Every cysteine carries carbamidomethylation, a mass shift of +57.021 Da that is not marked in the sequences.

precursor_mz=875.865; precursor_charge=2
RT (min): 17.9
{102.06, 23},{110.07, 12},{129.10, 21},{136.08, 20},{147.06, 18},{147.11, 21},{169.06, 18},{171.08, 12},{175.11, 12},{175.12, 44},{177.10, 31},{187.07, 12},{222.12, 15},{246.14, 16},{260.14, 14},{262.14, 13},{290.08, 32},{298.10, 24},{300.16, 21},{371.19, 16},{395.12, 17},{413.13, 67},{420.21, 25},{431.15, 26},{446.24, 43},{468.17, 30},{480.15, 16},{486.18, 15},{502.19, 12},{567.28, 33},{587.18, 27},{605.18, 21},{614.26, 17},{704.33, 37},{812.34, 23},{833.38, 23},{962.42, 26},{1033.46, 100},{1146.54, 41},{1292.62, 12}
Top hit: (+43.01)-EGEDMIAEEHFGSEK (confidence 0.99)
Monoisotopic mass: 1749.7152 Da | Bond coverage: 8 of 14 | Protein match: Spectrin beta chain, non-erythrocytic 1 (SPTBN1, Q01082) | Protein's organism: Homo sapiens | Measured neutral mass: 1749.715 Da
Fragment ions:
| m/z | ion |
|---|---|
| 1033.46 | y9 |
| 1146.54 | y10 |
| 704.33 | y6 |
| 567.28 | y5 |
| 587.18 | b5-H2O |
| 962.42 | y8 |
| 420.21 | y4 |
| 102.06 | imm(E) |
| 833.38 | y7 |
| 129.10 | y1-H2O |
| 605.18 | b5 |
| 147.11 | y1 |
| 110.07 | imm(H) |

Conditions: Taxonomy: Homo sapiens. Sample conditions: run type: fraction series; material: post-mortem brain tissue; clinical group: dementia; fraction: ERLIC fraction 13. Proteins were cut into peptides with trypsin. The data were collected using HCD fragmentation.